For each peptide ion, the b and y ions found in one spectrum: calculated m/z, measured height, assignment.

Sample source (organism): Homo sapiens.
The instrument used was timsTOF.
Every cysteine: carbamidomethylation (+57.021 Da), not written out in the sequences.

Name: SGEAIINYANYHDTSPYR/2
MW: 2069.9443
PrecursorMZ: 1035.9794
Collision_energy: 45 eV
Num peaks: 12
345.140 787 b4
435.235 447 y3
458.225 505 b5
623.315 347 y5
738.342 206 y6
848.415 270 b8
875.401 999 y7
919.452 294 b9
1038.464 253 y8
1152.507 306 y9
1333.617 376 b12
1386.607 429 y11

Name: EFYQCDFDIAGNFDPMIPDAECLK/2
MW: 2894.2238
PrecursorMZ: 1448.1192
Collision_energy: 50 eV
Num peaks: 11
549.270 357 y4
620.307 344 y5
832.387 999 y7
843.298 556 b6
990.366 430 b7
1105.393 291 b8
1173.564 370 y10
1218.477 291 b9
1288.591 245 y11
1289.514 304 b10
1606.724 258 y14

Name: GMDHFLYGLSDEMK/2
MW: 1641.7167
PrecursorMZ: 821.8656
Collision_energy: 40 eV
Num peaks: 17
278.153 481 y2
407.196 534 y3
441.155 908 b4
522.223 267 y4
588.224 481 b5
609.255 358 y5
701.308 785 b6
722.339 507 y6
779.360 999 y7
864.371 326 b7
921.392 411 b8
942.424 705 y8
1034.476 481 b9
1055.508 737 y9
1121.508 614 b10
1202.576 401 y10
1236.535 315 b11

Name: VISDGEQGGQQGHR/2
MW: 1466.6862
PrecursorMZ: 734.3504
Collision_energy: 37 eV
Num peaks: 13
369.199 377 y3
415.219 824 b4
497.258 531 y4
625.316 286 y5
682.338 685 y6
729.341 601 b7
739.359 999 y7
867.418 622 y8
996.461 405 y9
1053.482 259 y10
1168.509 440 y11
1255.541 321 y12
1368.625 363 y13

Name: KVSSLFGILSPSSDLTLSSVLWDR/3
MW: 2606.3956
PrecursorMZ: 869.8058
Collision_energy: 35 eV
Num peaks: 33
290.146 438 y2
388.208 394 y6++
402.235 576 b4
416.750 992 b8++
476.225 255 y3
589.309 350 y4
595.332 787 y10++
662.387 394 b6
688.378 999 y5
696.362 576 y12++
709.880 532 b14++
719.409 503 b7
766.422 416 b15++
775.410 846 y6
788.404 547 y14++
816.946 576 b16++
831.920 539 y15++
832.493 707 b8
862.442 503 y7
873.488 496 b17++
917.004 343 b18++
945.577 525 b9
960.520 306 b19++
973.515 394 y18++
975.526 365 y8
1010.054 693 b20++
1032.609 416 b10
1066.596 452 b21++
1076.573 481 y9
1159.636 649 b22++
1189.658 503 y10
1418.753 255 b14
1575.801 445 y14

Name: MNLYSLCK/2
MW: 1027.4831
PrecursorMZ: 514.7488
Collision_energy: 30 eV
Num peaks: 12
246.091 198 b2
307.143 222 y2
359.175 380 b3
420.228 454 y3
507.260 571 y4
522.238 194 b4
609.270 112 b5
670.323 999 y5
722.354 265 b6
783.407 437 y6
882.385 93 b7
897.450 196 y7

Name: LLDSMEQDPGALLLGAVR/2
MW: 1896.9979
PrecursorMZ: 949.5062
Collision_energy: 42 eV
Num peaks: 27
227.175 461 b2
274.187 320 y2
342.202 256 b3
345.224 137 y3
402.246 555 y4
429.234 179 b4
515.330 542 y5
560.275 461 b5
628.414 978 y6
689.317 312 b6
741.498 444 y7
812.535 256 y8
817.376 282 b7
869.557 201 y9
932.403 452 b8
966.609 999 y10
1029.456 222 b9
1081.636 132 y11
1086.477 303 b10
1157.514 230 b11
1209.695 350 y12
1270.598 158 b12
1338.738 201 y13
1383.682 128 b13
1496.766 278 b14
1553.788 149 b15
1624.825 299 b16

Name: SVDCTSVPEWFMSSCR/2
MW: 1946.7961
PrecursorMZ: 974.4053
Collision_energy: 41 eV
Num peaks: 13
422.182 999 y3
509.214 912 y4
640.254 239 y5
650.245 384 b6
749.313 789 b7
787.323 210 y6
973.402 413 y7
975.409 391 b9
1102.444 376 y8
1199.497 753 y9
1298.566 434 y10
1385.598 210 y11
1646.676 333 y13

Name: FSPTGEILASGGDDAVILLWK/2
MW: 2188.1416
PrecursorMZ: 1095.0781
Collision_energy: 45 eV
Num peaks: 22
333.192 722 y2
433.208 945 b4
446.276 853 y3
559.360 930 y4
619.272 522 b6
672.444 577 y5
732.356 569 b7
842.550 384 y7
845.440 999 b8
916.477 684 b9
1003.509 661 b10
1072.604 515 y9
1129.625 699 y10
1186.647 346 y11
1232.579 799 b13
1273.679 400 y12
1344.716 346 y13
1347.606 561 b14
1418.643 461 b15
1457.800 561 y14
1517.712 369 b16
1630.796 561 b17

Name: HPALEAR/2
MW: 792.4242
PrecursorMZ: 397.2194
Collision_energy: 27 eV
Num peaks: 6
235.119 269 b2
246.156 320 y2
375.199 122 y3
488.283 343 y4
559.320 421 y5
656.373 999 y6

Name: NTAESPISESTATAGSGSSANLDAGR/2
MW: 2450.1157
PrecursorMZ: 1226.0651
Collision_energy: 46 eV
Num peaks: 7
418.204 571 y4
503.210 495 b5
600.262 730 b6
716.369 176 y7
947.454 487 y10
1504.676 999 b16
1522.709 361 y17

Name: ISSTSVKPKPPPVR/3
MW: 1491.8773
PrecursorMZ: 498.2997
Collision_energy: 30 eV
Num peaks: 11
459.798 265 y8++
468.293 291 y4
565.346 328 y5
603.372 279 y11++
646.888 471 y12++
690.404 999 y13++
693.441 265 y6
790.493 457 y7
800.451 122 b8
918.588 256 y8
928.546 77 b9